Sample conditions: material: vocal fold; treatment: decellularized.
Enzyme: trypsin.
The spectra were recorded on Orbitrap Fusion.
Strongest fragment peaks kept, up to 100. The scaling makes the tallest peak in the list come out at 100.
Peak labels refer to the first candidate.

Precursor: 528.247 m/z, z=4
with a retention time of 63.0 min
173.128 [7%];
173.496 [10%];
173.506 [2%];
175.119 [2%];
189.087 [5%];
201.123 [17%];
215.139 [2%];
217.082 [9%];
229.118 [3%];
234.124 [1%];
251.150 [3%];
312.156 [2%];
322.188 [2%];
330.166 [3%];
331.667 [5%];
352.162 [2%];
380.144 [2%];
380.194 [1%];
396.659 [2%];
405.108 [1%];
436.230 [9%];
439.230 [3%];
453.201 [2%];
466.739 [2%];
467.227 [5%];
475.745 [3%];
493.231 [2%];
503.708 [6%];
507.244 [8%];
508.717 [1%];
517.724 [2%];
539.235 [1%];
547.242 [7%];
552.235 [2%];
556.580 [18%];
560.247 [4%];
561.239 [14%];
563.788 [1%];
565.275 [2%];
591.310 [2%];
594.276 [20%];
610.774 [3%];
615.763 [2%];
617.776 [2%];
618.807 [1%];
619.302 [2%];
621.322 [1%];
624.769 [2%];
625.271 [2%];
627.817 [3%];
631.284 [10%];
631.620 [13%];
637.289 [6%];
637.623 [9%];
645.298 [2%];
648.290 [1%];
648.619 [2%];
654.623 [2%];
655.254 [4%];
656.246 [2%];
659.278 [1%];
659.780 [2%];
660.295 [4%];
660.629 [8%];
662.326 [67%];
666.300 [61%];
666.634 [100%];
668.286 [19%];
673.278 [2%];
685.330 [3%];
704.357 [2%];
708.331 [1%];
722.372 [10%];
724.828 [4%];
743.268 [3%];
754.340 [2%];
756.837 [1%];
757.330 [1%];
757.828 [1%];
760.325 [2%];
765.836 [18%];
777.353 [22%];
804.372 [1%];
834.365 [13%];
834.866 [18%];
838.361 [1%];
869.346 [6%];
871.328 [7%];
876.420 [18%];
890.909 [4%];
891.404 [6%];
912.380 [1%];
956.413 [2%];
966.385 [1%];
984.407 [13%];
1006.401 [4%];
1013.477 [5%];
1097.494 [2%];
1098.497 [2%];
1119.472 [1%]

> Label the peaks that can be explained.
175.12 = y1 | 322.19 = y2 | 436.23 = y3 | 565.28 = y4 | 662.33 = y5 | 331.67 = y5²⁺ | 777.35 = y6 | 876.42 = y7 | 1013.48 = y8 | 507.24 = y8²⁺ | 563.79 = y9²⁺ | 627.82 = y10²⁺ | 685.33 = y11²⁺ | 765.84 = y12²⁺ | 834.37 = y13²⁺ | 556.58 = y13³⁺ | 890.91 = y14²⁺ | 594.28 = y14³⁺ | 637.29 = y15³⁺ | 666.30 = y16³⁺ | 201.12 = b2 | 330.17 = b3 | 984.41 = b8 | 1097.49 = b9 | 617.78 = b10²⁺ | 724.83 = b12²⁺ | 645.30 = y5-NH3 | 760.33 = y6-NH3 | 618.81 = y10-H2O²⁺ | 619.30 = y10-NH3²⁺ | 756.84 = y12-H2O²⁺ | 757.33 = y12-NH3²⁺ | 312.16 = b3-H2O | 173.13 = a2 | 956.41 = a8 | 189.09 = internal-SE-CO | 217.08 = internal-SE | 251.15 = internal-LH | 352.16 = internal-HVD | 380.19 = internal-ELH | 405.11 = internal-C(+58.01)DQ | 467.23 = internal-SELH | 637.62 = y15³⁺ M+1 | 666.63 = y16³⁺ M+1 | 757.83 = y12-NH3²⁺ M+1 | 834.87 = y13²⁺ M+1 | 891.40 = y14²⁺ M+1 | 1098.50 = b9 M+1

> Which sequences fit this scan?
LSELHC(+58.01)DQLHVDPENFR
Conf.: near certain, 99%
Alternatives: n/a

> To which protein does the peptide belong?
Hemoglobin subunit beta (HBB, P02067), residues 89 to 105 (shared; other genes: 9).

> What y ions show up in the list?
y1, y2, y3, y4, y5, y6, y7, y8, y9, y10, y11, y12, y13, y14, y15 and y16.

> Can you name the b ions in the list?
b2, b3, b8, b9, b10 and b12.